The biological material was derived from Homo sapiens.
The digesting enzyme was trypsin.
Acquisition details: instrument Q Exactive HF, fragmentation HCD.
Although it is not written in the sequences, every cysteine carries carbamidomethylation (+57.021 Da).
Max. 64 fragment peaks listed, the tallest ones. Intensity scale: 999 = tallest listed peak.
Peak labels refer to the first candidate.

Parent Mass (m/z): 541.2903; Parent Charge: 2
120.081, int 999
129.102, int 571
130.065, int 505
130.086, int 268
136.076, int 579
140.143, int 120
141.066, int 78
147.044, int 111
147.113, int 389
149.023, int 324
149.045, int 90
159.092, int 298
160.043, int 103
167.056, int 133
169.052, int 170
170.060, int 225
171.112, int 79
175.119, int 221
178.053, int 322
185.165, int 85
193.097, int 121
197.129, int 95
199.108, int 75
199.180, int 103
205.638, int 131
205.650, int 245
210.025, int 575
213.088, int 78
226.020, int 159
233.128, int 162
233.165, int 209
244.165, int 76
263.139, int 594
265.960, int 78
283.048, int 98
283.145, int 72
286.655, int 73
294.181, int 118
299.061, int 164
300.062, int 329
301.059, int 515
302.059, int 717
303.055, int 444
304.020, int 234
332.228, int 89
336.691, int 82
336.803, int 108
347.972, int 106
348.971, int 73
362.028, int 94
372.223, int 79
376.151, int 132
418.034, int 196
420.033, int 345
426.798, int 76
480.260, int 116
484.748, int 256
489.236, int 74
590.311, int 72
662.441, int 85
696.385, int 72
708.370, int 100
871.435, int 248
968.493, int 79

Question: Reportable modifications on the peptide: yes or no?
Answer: No modifications to list.

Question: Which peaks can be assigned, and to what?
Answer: 147.11 [y1]; 294.18 [y2]; 480.26 [y3]; 708.37 [y5]; 871.44 [y6]; 968.49 [y7]; 484.75 [y7++]; 489.24 [b4]; 129.10 [y1-H2O]; 130.09 [y1-NH3]; 376.15 [int PYD]; 120.08 [imm(F)]; 136.08 [imm(Y)]; 159.09 [imm(W)]

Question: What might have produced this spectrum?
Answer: {"LPYDLWFK": "high"}

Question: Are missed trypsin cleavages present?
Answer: No.

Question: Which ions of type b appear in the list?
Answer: b4.

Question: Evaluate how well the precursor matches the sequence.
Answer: With a calculated m/z of 541.2895, the error comes to +1.5 ppm.

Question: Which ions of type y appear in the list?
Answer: y1, y2, y3, y5, y6 and y7.